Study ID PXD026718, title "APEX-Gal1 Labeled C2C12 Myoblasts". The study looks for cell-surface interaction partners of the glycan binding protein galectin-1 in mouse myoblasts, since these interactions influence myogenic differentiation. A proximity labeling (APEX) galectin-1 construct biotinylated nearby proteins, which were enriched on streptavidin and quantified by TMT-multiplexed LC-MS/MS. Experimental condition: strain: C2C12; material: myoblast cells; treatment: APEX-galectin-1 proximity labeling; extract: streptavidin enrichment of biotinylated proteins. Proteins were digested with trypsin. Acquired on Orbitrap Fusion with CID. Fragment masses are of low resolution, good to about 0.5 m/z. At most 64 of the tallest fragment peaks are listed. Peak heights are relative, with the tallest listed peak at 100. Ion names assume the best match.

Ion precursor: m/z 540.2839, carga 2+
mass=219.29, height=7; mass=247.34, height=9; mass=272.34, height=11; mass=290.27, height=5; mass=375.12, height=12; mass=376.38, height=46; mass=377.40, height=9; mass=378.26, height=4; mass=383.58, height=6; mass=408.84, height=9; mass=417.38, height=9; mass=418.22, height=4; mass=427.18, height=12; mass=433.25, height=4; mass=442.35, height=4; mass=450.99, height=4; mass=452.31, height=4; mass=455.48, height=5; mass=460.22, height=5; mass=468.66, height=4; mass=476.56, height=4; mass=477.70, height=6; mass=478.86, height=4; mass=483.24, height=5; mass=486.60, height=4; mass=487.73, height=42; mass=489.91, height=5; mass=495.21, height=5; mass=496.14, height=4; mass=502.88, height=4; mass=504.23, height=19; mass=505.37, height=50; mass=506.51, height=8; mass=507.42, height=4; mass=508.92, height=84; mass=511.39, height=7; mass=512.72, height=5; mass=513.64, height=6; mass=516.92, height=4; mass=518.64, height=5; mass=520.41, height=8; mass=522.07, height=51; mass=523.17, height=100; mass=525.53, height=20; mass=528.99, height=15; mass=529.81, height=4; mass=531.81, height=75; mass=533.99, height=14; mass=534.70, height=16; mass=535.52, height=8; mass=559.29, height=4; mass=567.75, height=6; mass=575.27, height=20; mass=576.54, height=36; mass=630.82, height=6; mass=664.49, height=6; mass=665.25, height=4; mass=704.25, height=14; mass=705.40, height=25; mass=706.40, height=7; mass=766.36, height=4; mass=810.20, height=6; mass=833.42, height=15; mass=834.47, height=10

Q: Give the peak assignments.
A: y2 (505.37), y1 (376.38), y3 (576.54), y4 (705.40), b5 (575.27), b4 (504.23), y5 (833.42), b6 (704.25), b3 (375.12), y5 13C (834.47), y1 13C (377.40), y5++ (417.38), b2 (247.34), y2 13C (506.51), y4 13C (706.40)

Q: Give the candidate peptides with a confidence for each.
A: M(ox)VQEAEK(tmt) (confidence 98%)